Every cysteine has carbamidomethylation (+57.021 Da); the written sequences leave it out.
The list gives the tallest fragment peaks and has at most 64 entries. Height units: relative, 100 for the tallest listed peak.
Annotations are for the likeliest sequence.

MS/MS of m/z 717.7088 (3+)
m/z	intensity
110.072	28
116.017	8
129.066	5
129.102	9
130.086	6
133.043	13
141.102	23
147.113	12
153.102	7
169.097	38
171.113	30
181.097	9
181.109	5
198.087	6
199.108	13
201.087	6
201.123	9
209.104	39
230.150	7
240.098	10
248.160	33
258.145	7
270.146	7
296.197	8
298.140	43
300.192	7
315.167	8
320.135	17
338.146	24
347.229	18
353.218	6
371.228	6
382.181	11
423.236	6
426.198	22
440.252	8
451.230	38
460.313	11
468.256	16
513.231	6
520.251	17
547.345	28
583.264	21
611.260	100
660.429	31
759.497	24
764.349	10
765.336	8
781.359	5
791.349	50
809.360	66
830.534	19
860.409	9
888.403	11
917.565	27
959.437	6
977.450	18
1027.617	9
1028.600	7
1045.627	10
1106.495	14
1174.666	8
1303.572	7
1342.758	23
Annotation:
147.113 → y1
248.160 → y2
347.229 → y3
460.313 → y4
547.345 → y5
660.429 → y6
759.497 → y7
830.534 → y8
917.565 → y9
1045.627 → y10
1174.666 → y11
1342.758 → y13
209.104 → b2
338.146 → b3
451.230 → b4
611.260 → b5
809.360 → b7
977.450 → b9
1106.495 → b10
129.102 → y1-H2O
130.086 → y1-NH3
230.150 → y2-H2O
1027.617 → y10-H2O
1028.600 → y10-NH3
320.135 → b3-H2O
791.349 → b7-H2O
888.403 → b8-H2O
959.437 → b9-H2O
1303.572 → b12-H2O
181.109 → a2
423.236 → a4
583.264 → a5
141.102 → internal PA-CO
169.097 → internal PA
171.113 → internal AV
181.097 → internal PT-H2O
199.108 → internal PT
201.087 → internal AE
201.123 → internal LS
258.145 → internal SAV
270.146 → internal TPA
298.140 → internal PAE
300.192 → internal VLS
371.228 → internal SAVL
426.198 → internal PAEQ
513.231 → internal PAEQS
110.072 → imm. H
133.043 → imm. C(cam)
Call: HAELCPTPAEQSAVLSLVTK
Conf.: 99%
Mods: only the fixed ones | Elemental formula: C93H155N25O31S | Calculated mass: 2150.1042 Da | Error: +0.2 ppm | Matched intensity: 87% | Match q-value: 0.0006

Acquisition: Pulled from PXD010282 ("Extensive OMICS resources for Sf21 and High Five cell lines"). Species listed for the study: Spodoptera frugiperda and Trichoplusia ni. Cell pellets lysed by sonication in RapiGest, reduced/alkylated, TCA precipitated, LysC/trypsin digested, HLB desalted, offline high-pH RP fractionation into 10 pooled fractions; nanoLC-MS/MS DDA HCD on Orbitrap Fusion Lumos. Experimental condition: strain: Sf21; material: cells; extract: tryptic peptides, high pH reversed-phase prefractionated; method: MaxQuant Andromeda peak list, HCD FTMS. Protease for the digest: trypsin. The peak lists were processed by MaxQuant, which moves fragments of known charge to their 1+ m/z.